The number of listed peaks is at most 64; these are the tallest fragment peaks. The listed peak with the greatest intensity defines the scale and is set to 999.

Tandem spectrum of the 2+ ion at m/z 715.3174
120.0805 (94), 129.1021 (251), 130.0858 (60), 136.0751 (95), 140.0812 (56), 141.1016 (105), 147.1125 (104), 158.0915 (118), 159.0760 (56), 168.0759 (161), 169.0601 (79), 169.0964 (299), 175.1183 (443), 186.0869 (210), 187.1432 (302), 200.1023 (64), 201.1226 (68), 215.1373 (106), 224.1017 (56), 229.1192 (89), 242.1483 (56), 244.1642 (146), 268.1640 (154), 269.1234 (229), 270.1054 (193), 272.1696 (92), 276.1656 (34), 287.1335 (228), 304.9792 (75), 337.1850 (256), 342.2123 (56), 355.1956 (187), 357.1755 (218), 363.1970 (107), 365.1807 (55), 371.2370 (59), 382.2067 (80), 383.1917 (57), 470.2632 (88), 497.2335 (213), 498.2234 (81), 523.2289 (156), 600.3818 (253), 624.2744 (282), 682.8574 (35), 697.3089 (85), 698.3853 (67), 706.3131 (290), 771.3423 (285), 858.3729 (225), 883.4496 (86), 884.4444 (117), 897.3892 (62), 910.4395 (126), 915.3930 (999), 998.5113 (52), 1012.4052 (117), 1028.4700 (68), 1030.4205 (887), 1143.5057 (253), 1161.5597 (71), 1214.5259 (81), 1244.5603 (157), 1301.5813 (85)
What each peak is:
175.12,y1
276.17,y2
363.20,y3
523.23,y4
624.27,y5
771.34,y6
858.37,y7
915.39,y8
1030.42,y9
1143.51,y10
1244.56,y11
1301.58,y12
186.09,b2
287.13,b3
897.39,y8-H2O
1012.41,y9-H2O
168.08,b2-H2O
169.06,b2-NH3
269.12,b3-H2O
270.11,b3-NH3
382.21,b4-H2O
383.19,b4-NH3
497.23,b5-H2O
158.09,a2
706.31,prec-H2O²⁺
159.08,internal GT
187.14,internal TL-CO
201.12,internal LD-CO
215.14,internal TL
229.12,internal LD
120.08,F immonium
Candidates, best first:
  QGTLDGSFTC[Carbamidomethyl]STR (prob. 0.99)
Modified residues: carbamidomethylation on C10 | Calculated monoisotopic mass: 1428.6303 Da | Precursor mass error: -7.1 ppm | Explained intensity: 65% | Cleavages seen: 12 of 12 | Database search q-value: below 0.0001 | Species: Mus musculus | Precursor neutral mass: 1428.620 Da

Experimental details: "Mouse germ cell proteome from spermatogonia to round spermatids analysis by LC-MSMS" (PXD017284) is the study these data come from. The sample was prepared from Mus musculus. Conditions of this sample: material: male germ cells; fraction: fraction 1. Proteins were proteolysed with trypsin. Instrument and fragmentation method: Q Exactive HF, HCD.